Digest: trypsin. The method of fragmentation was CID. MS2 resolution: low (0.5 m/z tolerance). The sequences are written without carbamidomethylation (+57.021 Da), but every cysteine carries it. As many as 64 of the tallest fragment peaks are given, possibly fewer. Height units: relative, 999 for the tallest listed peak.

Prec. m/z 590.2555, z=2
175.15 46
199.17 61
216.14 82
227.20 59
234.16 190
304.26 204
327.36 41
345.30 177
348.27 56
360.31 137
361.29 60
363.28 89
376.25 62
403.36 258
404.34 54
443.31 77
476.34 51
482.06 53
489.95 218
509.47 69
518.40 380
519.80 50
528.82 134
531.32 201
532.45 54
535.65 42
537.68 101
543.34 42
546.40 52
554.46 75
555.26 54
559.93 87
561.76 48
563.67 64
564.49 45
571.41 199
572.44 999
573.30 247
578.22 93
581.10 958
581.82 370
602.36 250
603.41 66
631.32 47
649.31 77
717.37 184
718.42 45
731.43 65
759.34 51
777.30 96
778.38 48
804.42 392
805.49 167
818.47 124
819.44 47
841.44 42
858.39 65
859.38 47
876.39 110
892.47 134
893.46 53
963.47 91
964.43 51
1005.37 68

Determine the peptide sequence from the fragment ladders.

Precursor at m/z 590.2555 and 2+, hence neutral mass 1178.496 Da.

Start at 19.018 (water plus a proton) and follow the y series from the C-terminus:
y1 175.15: +156.13 = R
y2 304.26: +129.11 = E
y3 403.36: +99.10 = V
y4 531.32: +127.96 = K/Q
y5 602.36: +71.04 = A
y6 731.43: +129.07 = E
y7 818.47: +87.04 = S
What is left from the last y ion to MH+: 361.03 = an open gap

b ladder as read from the N-terminus, with a proton (1.007) as the base:
b ion 578.22: +577.21 = an open gap
b ion 649.31: +71.09 = A
b ion 777.30: +127.99 = K/Q
b ion 876.39: +99.09 = V
b ion 1005.37: +128.98 = E
MH+ less water exceeds the last b ion by 156.12, corresponding to R

Putting the steps together: (361.03 Da)SEA(K/Q)VER. This is not a full sequence.

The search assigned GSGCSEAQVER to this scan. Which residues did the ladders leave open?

GSGC[Carbamidomethyl] accounts for the 361.03 gap (calc. 361.106).
Total: 1178.499 Da calculated, 1178.496 Da from the precursor.

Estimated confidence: 0.99
Assigned peaks: 175.15 y1 +R, 304.26 y2 +E, 403.36 y3 +V, 531.32 y4 +Q, 602.36 y5 +A, 731.43 y6 +E, 818.47 y7 +S, 489.95 y8^2+ +C, 518.40 y9^2+ +G, 561.76 y10^2+ +S, 578.22 b6, 649.31 b7 +A, 777.30 b8 +Q, 876.39 b9 +V, 1005.37 b10 +E, 631.32 b7-H2O, 759.34 b8-H2O, 858.39 b9-H2O, 581.10 p-H2O^2+, 404.34 y3 13C, 532.45 y4 13C, 603.41 y5 13C, 778.38 b8 13C, 819.44 y7 13C